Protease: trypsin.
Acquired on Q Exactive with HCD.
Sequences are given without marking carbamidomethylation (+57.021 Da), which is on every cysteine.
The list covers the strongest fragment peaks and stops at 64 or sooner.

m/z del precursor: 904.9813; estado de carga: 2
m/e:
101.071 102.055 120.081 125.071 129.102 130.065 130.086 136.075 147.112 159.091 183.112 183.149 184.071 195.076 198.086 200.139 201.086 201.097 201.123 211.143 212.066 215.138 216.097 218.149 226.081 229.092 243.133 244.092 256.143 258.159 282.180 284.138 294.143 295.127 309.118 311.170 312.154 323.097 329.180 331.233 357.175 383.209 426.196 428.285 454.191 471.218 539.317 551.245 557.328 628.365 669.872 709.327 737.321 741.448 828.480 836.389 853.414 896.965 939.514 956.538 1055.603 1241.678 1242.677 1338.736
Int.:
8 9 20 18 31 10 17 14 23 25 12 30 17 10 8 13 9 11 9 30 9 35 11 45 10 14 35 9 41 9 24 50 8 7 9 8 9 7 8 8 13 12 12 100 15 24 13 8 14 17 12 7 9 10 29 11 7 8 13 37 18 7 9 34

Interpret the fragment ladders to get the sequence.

A precursor at m/z 904.9813 with charge 2+ means a neutral mass of 1807.948 Da.

Take water plus a proton (19.018) as the start and read the y series from the C-terminus:
y1 147.112: +128.094 = K
y2 218.149: +71.037 = A
y3 331.233: +113.084 = L/I
y4 428.285: +97.052 = P
y5 557.328: +129.043 = E
y6 628.365: +71.037 = A
y7 741.448: +113.083 = L/I
y8 828.480: +87.032 = S
y9 956.538: +128.058 = Q
y10 1055.603: +99.065 = V
y11 1241.678: +186.075 = W
y12 1338.736: +97.058 = P
Mass difference, last y ion to MH+: 470.22 = a gap (residues unknown)

b series, reading in from the N-terminus, initial value a proton (1.007):
b2 243.133: +242.126 = perhaps E + L/I, or K + N (order unknown)
b3 357.175: +114.042 = N
b4 471.218: +114.043 = N
b? 853.414: +382.196 = a gap (residues unknown)

Partial sequence: <242.126>NNPWVQSLAEPLAK. I and L are not distinguished.

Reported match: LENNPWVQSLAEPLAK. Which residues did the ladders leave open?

Gap 242.126 -> LE (242.127)
Total: 1807.947 Da calculated, 1807.948 Da from the precursor.

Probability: 99%
Fragment annotation:
- 101.071: immonium Q
- 102.055: immonium E
- 129.102: y(1)-H2O
- 130.086: y(1)-NH3
- 147.112: y(1)
- 159.091: immonium W
- 183.149: internal PL-CO
- 198.086: internal QS-H2O
- 200.139: y(2)-H2O
- 201.086: internal AE
- 201.097: internal NN-CO
- 201.123: y(2)-NH3
- 211.143: internal PL
- 215.138: a(2)
- 216.097: internal QS
- 218.149: y(2)
- 226.081: internal EN-H2O
- 229.092: internal NN
- 243.133: b(2)
- 244.092: internal EN
- 256.143: internal PW-CO
- 282.180: internal PLA
- 284.138: internal PW
- 329.180: a(3)
- 331.233: y(3)
- 357.175: b(3)
- 383.209: internal PWV
- 428.285: y(4)
- 454.191: b(4)-NH3
- 471.218: b(4)
- 539.317: y(5)-H2O
- 551.245: b(5)-NH3
- 557.328: y(5)
- 628.365: y(6)
- 669.872: y(12)^2+
- 737.321: b(6)-NH3
- 741.448: y(7)
- 828.480: y(8)
- 836.389: b(7)-NH3
- 853.414: b(7)
- 939.514: y(9)-NH3
- 956.538: y(9)
- 1055.603: y(10)
- 1241.678: y(11)
- 1242.677: y(11) iso1
- 1338.736: y(12)